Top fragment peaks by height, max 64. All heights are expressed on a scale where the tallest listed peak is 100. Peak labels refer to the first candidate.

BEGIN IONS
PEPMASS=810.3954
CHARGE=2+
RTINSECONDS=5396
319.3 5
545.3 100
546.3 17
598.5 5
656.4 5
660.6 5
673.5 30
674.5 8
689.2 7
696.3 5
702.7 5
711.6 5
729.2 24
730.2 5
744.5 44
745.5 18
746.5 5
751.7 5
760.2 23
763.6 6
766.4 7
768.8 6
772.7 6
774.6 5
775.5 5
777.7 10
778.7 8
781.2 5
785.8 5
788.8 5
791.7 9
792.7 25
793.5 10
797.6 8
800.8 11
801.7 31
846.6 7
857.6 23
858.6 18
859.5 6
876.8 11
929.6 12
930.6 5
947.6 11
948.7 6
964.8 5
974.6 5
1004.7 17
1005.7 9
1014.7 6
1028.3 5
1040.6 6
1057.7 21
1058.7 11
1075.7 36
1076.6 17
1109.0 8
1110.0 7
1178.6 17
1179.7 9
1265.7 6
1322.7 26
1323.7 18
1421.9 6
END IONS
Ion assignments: 319.3 = y3 +SGR, 545.3 = y5 +PE, 673.5 = y6 +Q, 744.5 = y7 +A, 857.6 = y8 +L, 1004.7 = y9 +F, 1178.6 = y10 +C[Propionamide], 1265.7 = y11 +S, 1322.7 = y12 +G, 1421.9 = y13 +V, 711.6 = y13 2+, 760.2 = y14 2+ +P, 763.6 = b7, 947.6 = b9 +LA, 1075.7 = b10 +Q, 656.4 = y6-NH3, 598.5 = b6-H2O, 929.6 = b9-H2O, 1057.7 = b10-H2O, 801.7 = prec-H2O 2+, 546.3 = y5 13C, 674.5 = y6 13C, 745.5 = y7 13C, 930.6 = b9-H2O 13C, 948.7 = b9 13C, 1005.7 = y9 13C, 1058.7 = b10-H2O 13C, 1076.6 = b10 13C, 1179.7 = y10 13C, 1323.7 = y12 13C
Likeliest peptide: TPVGSC[Propionamide]FLAQPESGR
ID confidence: good, 90%
Mass error: -0.7 ppm
Source protein: Integrin alpha-IIb (ITGA2B, P08514)

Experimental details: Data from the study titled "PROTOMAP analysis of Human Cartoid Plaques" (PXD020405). Biological source: Homo sapiens. Recorded for this sample: material: carotid atherosclerotic plaque tissue; clinical group: carotid atherosclerosis; method: SDS-PAGE in-gel tryptic digest, label-free LC-MS/MS; fraction: gel band 5. The digestion used trypsin. Spectra were acquired by CID fragmentation. Fragment masses are of low resolution, good to about 0.5 m/z.